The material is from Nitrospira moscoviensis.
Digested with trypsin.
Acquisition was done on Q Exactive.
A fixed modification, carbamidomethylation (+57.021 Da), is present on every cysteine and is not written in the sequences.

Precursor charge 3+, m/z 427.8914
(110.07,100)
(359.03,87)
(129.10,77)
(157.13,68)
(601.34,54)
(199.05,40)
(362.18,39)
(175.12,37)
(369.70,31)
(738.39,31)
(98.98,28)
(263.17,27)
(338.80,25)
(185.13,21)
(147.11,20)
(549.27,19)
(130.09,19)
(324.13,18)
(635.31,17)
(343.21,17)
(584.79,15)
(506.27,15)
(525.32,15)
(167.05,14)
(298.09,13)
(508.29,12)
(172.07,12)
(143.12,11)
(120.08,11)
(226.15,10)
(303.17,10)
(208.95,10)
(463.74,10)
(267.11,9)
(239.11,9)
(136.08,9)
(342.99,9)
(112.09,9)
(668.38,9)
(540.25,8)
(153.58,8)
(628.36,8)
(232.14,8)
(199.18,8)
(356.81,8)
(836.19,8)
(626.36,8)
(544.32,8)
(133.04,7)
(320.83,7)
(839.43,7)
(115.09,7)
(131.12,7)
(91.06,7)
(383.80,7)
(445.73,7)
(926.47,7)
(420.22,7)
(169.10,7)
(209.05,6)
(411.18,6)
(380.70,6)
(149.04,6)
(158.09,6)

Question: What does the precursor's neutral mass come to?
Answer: Using (m/z − 1.00728) × 3, the mass is 1280.652 Da.

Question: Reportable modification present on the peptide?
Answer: None to report.

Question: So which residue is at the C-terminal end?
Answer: Arginine [R].

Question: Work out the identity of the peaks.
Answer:
  175.12 y1+
  232.14 y2+
  303.17 y3+
  544.32 y5+
  601.34 y6+
  738.39 y7+
  369.70 y7++
  839.43 y8+
  420.22 y8++
  926.47 y9+
  463.74 y9++
  549.27 y11++
  584.79 y12++
  185.13 b2+
  158.09 y1-NH3+
  157.13 a2+
  110.07 H immonium
  112.09 R-NH3 immonium

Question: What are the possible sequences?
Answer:
#1 IAGNSTHGQLAGR	99%